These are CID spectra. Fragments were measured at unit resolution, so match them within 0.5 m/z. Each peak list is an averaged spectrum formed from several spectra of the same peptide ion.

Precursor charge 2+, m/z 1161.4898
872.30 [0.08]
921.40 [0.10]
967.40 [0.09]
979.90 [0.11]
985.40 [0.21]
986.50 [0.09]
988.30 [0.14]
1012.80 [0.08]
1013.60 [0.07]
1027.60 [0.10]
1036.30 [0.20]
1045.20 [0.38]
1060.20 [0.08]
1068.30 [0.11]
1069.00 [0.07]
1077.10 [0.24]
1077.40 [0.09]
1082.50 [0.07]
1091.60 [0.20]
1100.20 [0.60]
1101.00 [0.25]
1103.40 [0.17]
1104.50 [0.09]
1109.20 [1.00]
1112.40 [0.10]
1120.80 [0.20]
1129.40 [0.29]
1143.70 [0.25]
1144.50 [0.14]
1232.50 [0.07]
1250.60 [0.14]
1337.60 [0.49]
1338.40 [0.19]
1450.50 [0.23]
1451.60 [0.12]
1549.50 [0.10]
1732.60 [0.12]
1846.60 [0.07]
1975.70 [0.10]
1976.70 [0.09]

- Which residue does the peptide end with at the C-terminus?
  Serine, written S.

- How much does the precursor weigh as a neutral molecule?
  Take the m/z, subtract 1.00728, multiply what remains by 2, and you get 2320.965 Da.

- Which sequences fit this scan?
  #1 VM(+15.99)M(+15.99)YSEVLSFHNM(+15.99)DNELQS [0.99]

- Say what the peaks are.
  872.30 b7, 967.40 b8-H2O, 985.40 b8, 986.50 b8 isotope, 1045.20 b17²⁺, 1100.20 b18-H2O²⁺, 1103.40 y9, 1104.50 y9 isotope, 1109.20 b18²⁺, 1112.40 y18²⁺, 1232.50 y10-H2O, 1250.60 y10, 1337.60 y11, 1338.40 y11 isotope, 1450.50 y12, 1451.60 y12 isotope, 1549.50 y13, 1732.60 b14, 1846.60 b15, 1975.70 b16, 1976.70 b16 isotope

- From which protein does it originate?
  Mitogen-activated protein kinase sty1 (sty1, Q09892), residues 331 to 349.

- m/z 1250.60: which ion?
  m/z 1250.60, ion y10, the last 10 residues (FHNMDNELQS), charge 1+.